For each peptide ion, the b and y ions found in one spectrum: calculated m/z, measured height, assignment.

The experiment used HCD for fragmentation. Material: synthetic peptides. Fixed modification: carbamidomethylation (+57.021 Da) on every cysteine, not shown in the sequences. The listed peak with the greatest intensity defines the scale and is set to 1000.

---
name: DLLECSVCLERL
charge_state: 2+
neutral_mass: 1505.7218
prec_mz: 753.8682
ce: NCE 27
mass: [132.102, 229.118, 288.203, 342.202, 417.246, 471.245, 518.749, 530.330, 583.271, 631.276, 639.813, 688.321, 690.360, 696.355, 718.308, 789.429, 817.376, 876.461, 977.407, 1036.491, 1090.491, 1165.534, 1219.533, 1278.618]
intensity: [10, 950, 300, 520, 250, 250, 170, 210, 80, 60, 230, 50, 710, 10, 30, 320, 30, 610, 20, 1000, 10, 700, 10, 140]
label: ["y1", "b2", "y2", "b3", "y3", "b4", "y8^2", "y4", "y9^2", "b5", "y10^2", "b11^2", "y5", "y11^2", "b6", "y6", "b7", "y7", "b8", "y8", "b9", "y9", "b10", "y10"]

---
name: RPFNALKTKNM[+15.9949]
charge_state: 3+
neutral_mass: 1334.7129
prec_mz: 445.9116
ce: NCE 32
mass: [166.053, 254.161, 258.140, 280.096, 293.658, 319.171, 401.230, 408.191, 464.772, 509.239, 515.273, 528.819, 585.841, 586.310, 590.313, 637.334, 699.394, 750.418, 827.489]
intensity: [450, 160, 60, 270, 50, 60, 240, 150, 40, 450, 750, 90, 80, 1000, 20, 470, 360, 60, 90]
label: ["y1", "b2", "b4^2", "y2", "b5^2", "y5^2", "b3", "y3", "b8^2", "y4", "b4", "b9^2", "b10^2", "b5", "y10^2", "y5", "b6", "y6", "b7"]

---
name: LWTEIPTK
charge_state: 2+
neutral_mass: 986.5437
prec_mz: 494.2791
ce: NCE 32
mass: [147.113, 248.160, 300.171, 345.213, 458.297, 530.261, 587.340, 688.388, 874.467]
intensity: [80, 50, 190, 1000, 200, 20, 80, 800, 190]
label: ["y1", "y2", "b2", "y3", "y4", "b4", "y5", "y6", "y7"]

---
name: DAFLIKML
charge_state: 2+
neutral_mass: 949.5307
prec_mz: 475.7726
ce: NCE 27
mass: [132.102, 187.071, 263.142, 334.140, 382.741, 391.237, 447.224, 504.321, 560.308, 617.405, 764.474, 819.443]
intensity: [330, 560, 200, 730, 250, 810, 160, 1000, 140, 580, 400, 160]
label: ["y1", "b2", "y2", "b3", "y6^2", "y3", "b4", "y4", "b5", "y5", "y6", "b7"]

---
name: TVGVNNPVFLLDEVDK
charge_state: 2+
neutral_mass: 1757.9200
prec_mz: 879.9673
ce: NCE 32
mass: [147.113, 201.123, 258.145, 262.140, 357.213, 361.208, 471.256, 490.251, 585.299, 587.821, 605.278, 718.362, 831.446, 928.489, 978.514, 1077.583, 1174.635, 1288.678, 1402.721, 1558.811]
intensity: [150, 550, 750, 270, 110, 130, 100, 190, 90, 120, 390, 450, 360, 40, 540, 170, 1000, 320, 260, 130]
label: ["y1", "b2", "b3", "y2", "b4", "y3", "b5", "y4", "b6", "y10^2", "y5", "y6", "y7", "b9", "y8", "y9", "y10", "y11", "y12", "y14"]

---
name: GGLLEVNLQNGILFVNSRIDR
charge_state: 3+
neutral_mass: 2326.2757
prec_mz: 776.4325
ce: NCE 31
mass: [175.119, 228.134, 341.218, 380.707, 430.241, 470.261, 503.775, 560.317, 569.329, 645.370, 646.363, 683.372, 702.391, 766.421, 796.456, 822.963, 879.984, 929.518, 994.040, 1006.543, 1050.582, 1107.124]
intensity: [180, 470, 110, 20, 20, 120, 30, 40, 50, 100, 20, 20, 210, 460, 20, 330, 1000, 880, 850, 10, 190, 20]
label: ["y1", "b3", "b4", "y6^2", "y7^2", "b5", "y8^2", "y9^2", "b6", "y11^2", "y5", "b7", "y12^2", "y13^2", "b8", "y14^2", "y15^2", "y16^2", "y17^2", "y8", "y18^2", "y19^2"]

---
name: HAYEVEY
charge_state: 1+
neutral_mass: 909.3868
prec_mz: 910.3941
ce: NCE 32
mass: [209.103, 311.124, 372.167, 410.192, 501.209, 600.278, 729.320]
intensity: [1000, 10, 310, 30, 630, 310, 180]
label: ["b2", "y2", "b3", "y3", "b4", "b5", "b6"]

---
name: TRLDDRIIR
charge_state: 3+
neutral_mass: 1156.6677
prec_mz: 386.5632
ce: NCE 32
mass: [175.119, 258.156, 279.198, 288.203, 336.711, 379.201, 394.225, 401.287, 450.767, 486.267, 601.294]
intensity: [200, 70, 390, 180, 1000, 150, 40, 190, 150, 490, 80]
label: ["y1", "b2", "y4^2", "y2", "y5^2", "b6^2", "y6^2", "y3", "y7^2", "b4", "b5"]

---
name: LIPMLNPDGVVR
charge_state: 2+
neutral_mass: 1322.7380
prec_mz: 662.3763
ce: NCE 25
mass: [227.175, 549.292, 642.357, 756.400, 869.484, 1000.524, 1097.577]
intensity: [30, 1000, 70, 50, 50, 10, 100]
label: ["b2", "y10^2", "y6", "y7", "y8", "y9", "y10"]

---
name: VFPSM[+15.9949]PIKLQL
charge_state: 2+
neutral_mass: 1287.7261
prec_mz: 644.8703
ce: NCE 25
mass: [247.144, 260.160, 501.340, 521.802, 578.264, 579.323, 595.336, 711.476, 858.512, 945.544, 1029.580, 1042.597]
intensity: [60, 10, 20, 1000, 20, 20, 60, 90, 20, 20, 20, 130]
label: ["b2", "y2", "y4", "y9^2", "b5", "b10^2", "y10^2", "y6", "y7", "y8", "b9", "y9"]